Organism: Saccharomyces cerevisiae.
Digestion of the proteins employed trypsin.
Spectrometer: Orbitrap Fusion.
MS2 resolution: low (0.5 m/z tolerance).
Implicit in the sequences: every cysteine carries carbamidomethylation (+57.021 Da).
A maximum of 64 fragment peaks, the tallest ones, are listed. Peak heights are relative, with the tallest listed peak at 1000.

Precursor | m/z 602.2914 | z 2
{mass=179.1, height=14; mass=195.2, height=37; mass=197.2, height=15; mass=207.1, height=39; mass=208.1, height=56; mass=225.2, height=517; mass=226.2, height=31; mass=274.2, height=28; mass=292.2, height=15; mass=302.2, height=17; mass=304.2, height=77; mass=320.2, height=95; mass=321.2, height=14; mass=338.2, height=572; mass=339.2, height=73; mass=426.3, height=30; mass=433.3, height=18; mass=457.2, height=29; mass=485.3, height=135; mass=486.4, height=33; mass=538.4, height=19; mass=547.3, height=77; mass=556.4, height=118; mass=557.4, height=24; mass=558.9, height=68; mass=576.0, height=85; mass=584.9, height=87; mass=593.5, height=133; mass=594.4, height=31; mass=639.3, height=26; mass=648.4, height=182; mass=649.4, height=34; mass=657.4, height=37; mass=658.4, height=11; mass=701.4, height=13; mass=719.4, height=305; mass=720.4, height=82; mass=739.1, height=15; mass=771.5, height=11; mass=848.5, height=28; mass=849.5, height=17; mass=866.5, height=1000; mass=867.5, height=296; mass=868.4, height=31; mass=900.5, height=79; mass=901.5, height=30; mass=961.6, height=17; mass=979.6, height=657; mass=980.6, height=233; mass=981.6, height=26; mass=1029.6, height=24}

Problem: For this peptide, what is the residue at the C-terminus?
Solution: Arginine, i.e. R.

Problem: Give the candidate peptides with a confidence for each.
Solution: SHIFATNEER
Posterior probability: 0.99
Alternatives: none in contention

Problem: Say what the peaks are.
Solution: 197.2: a2; 207.1: b2-H2O; 208.1: b2-NH3; 225.2: b2; 304.2: y2; 320.2: b3-H2O; 338.2: b3; 433.3: y3; 485.3: b4; 486.4: b4 iso1; 547.3: y4; 556.4: b5; 557.4: b5 iso1; 558.9: y9^2+; 593.5: parent-H2O^2+; 639.3: b6-H2O; 648.4: y5; 649.4: y5 iso1; 657.4: b6; 658.4: b6 iso1; 701.4: y6-H2O; 719.4: y6; 720.4: y6 iso1; 771.5: b7; 848.5: y7-H2O; 866.5: y7; 867.5: y7 iso1; 900.5: b8; 901.5: b8 iso1; 961.6: y8-H2O; 979.6: y8; 980.6: y8 iso1; 1029.6: b9

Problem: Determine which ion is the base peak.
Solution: For m/z 866.5, the assignment is y7: the last 7 residues (FATNEER), charge 1+.

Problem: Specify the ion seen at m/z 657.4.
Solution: The peak at m/z 657.4 is b6: the first 6 residues (SHIFAT), charge 1+.

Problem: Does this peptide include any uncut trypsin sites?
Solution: The peptide contains none.